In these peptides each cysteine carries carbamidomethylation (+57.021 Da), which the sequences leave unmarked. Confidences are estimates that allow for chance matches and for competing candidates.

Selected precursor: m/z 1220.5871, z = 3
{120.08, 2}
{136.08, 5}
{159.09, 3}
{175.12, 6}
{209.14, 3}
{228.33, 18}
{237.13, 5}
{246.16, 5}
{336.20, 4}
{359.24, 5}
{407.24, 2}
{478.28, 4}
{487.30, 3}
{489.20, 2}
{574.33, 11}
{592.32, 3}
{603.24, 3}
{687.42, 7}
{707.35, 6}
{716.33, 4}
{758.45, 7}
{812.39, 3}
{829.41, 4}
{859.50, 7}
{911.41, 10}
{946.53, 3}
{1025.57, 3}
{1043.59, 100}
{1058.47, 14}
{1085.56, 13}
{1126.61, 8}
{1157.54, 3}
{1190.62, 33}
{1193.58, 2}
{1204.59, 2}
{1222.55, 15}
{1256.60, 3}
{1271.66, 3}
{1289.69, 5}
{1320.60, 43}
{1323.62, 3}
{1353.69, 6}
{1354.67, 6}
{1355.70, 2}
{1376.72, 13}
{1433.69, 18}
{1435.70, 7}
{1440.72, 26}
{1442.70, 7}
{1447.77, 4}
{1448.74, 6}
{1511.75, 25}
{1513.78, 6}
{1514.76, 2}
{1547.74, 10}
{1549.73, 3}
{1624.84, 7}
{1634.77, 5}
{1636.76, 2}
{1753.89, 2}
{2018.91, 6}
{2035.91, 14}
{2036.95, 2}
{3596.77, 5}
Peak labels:
175.12: y1 +R
246.16: y2 +A
359.24: y3 +L
487.30: y4 +Q
574.33: y5 +S
687.42: y6 +L
758.45: y7 +A
859.50: y8 +T
946.53: y9 +S
1043.59: y10 +P
1190.62: y11 +M[+15.9949]
1353.69: y12 +Y
1440.72: y13 +S
1511.75: y14 +A
1624.84: y15 +I
1753.89: y16 +E
237.13: b2 +HV
336.20: b3 +V
407.24: b4 +A
478.28: b5 +A
592.32: b6 +N
707.35: b7 +D
911.41: b9 +GM[+15.9949]
1058.47: b10 +F
1320.60: b12 +YV
1433.69: b13 +L
1547.74: b14 +N
1634.77: b15 +S
2035.91: b19
1025.57: y10-H2O
1289.69: y12-CH4SO
1376.72: y13-CH4SO
1157.54: b11-CH4SO
2018.91: b19-NH3
209.14: a2
120.08: immonium F
136.08: immonium Y
ID: HVVAANDGM[+15.9949]FYVLNSSGQEIASYM[+15.9949]PSTALSQLAR (99%)
Mods: oxidation on M9 and oxidation on M24 | Calculated mass: 3658.7396 Da | Intensity explained: 76% | Cleavages seen: 28 of 33 | Order not fixed by the main ion series: H1-V2, G8-M9, Y11-V12, S16-Q18

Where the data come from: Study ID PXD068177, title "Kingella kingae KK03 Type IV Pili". The sample comes from Kingella kingae PYKK081. The sample: strain: KK03; genotype: wild type; material: purified type IV pili; medium: chocolate agar. Digestion was done with trypsin. The spectra were recorded on Orbitrap Exploris 480.